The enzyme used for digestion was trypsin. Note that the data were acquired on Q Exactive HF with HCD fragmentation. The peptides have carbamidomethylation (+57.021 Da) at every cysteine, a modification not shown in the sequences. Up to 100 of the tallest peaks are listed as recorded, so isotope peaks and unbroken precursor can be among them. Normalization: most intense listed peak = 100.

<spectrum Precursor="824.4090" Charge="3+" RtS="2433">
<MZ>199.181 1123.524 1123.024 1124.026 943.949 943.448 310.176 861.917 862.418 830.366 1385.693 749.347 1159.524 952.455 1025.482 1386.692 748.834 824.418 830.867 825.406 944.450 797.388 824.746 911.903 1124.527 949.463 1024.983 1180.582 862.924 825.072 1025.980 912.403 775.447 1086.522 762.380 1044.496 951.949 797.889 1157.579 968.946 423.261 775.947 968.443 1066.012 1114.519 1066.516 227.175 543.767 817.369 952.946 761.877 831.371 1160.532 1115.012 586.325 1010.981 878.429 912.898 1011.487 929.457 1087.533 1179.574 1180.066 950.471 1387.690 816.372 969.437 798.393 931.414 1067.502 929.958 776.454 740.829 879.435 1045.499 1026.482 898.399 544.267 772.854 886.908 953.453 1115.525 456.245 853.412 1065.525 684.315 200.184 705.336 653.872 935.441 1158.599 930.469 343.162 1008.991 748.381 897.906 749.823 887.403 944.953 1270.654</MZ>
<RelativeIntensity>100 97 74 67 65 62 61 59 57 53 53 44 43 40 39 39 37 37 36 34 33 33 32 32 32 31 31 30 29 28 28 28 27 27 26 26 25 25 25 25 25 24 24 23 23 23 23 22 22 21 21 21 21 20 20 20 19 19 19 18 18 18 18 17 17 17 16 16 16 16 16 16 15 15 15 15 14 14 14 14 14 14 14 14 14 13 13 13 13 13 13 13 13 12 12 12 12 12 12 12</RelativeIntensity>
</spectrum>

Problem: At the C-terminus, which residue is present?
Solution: K = lysine.

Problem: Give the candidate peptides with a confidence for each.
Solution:
1. LIDNISSREEIDHAEYYLYK (very strong)

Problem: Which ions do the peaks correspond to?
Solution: 199.181 = a2; 200.184 = a2 M+1; 227.175 = b2; 310.176 = y2; 343.162 = int IDN; 423.261 = y3; 456.245 = b4; 543.767 = y8(2+); 544.267 = y8(2+) M+1; 586.325 = y4; 761.877 = b13(2+); 762.380 = b13(2+) M+1; 797.388 = b14(2+); 797.889 = b14(2+) M+1; 798.393 = b14(2+) M+2; 853.412 = b15-NH3(2+); 861.917 = b15(2+); 862.418 = b15(2+) M+1; 862.924 = b15(2+) M+2; 878.429 = y6; 879.435 = y6 M+1; 943.448 = b16(2+); 943.949 = b16(2+) M+1; 944.450 = b16(2+) M+2; 944.953 = b16(2+) M+3; 949.463 = y7; 950.471 = y7 M+1; 951.949 = y15(2+); 952.455 = y15(2+) M+1; 1024.983 = b17(2+); 1025.482 = b17(2+) M+1; 1025.980 = b17(2+) M+2; 1026.482 = b17(2+) M+3; 1065.525 = y17(2+); 1086.522 = y8; 1087.533 = y8 M+1; 1114.519 = y18-NH3(2+); 1115.012 = y18-NH3(2+) M+1; 1123.024 = y18(2+); 1123.524 = y18(2+) M+1; 1124.026 = y18(2+) M+2; 1124.527 = y18(2+) M+3; 1157.579 = b10; 1179.574 = y19(2+); 1180.066 = y19(2+) M+1; 1270.654 = b11; 1385.693 = b12; 1386.692 = b12 M+1; 1387.690 = b12 M+2

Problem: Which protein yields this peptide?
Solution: Small ribosomal subunit protein mS27 (MRPS27, Q92552), residues 75 to 94.

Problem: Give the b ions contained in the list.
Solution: b2, b4, b10, b11, b12, b13, b14, b15, b16 and b17.

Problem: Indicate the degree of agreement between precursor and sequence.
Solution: The theoretical m/z is 824.4078, which gives an error of +1.4 ppm.

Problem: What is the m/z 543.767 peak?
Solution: Peak at m/z 543.767, assigned y8(2+): the last 8 residues (HAEYYLYK), charge 2+.